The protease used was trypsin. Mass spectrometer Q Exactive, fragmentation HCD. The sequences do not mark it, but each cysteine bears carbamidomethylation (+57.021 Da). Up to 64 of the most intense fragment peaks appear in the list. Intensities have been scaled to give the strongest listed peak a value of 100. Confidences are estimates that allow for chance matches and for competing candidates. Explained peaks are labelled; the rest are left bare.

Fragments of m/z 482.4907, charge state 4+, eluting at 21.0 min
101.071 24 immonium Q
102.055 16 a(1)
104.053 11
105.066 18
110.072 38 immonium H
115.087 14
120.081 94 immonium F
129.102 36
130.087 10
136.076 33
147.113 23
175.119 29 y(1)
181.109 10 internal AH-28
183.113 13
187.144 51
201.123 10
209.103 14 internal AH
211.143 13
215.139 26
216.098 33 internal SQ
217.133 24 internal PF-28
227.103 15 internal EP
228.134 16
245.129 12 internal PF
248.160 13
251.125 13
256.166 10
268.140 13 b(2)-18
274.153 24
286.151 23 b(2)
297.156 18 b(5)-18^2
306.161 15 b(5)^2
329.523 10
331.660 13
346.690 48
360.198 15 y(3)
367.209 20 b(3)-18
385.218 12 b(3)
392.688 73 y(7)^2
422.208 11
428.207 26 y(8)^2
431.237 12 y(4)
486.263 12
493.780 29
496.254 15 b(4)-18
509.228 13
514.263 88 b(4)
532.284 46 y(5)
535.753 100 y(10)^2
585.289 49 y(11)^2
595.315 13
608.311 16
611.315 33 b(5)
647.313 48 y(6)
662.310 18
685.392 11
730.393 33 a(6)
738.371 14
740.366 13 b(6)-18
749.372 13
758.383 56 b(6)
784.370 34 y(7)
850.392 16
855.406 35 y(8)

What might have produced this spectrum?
{"ERVEPFVSQAHDTAGQR": "99%"}

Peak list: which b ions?
b2, b3, b4, b5 and b6.

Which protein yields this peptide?
Apolipoprotein Eb (LOC106605689, A0A1S3RXT3), residues 225 to 241.

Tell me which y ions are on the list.
y1, y3, y4, y5, y6, y7, y8, y10 and y11.

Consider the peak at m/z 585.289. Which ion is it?
That's y(11)^2 at m/z 585.289, in other words the last 11 residues (VSQAHDTAGQR), charge 2+.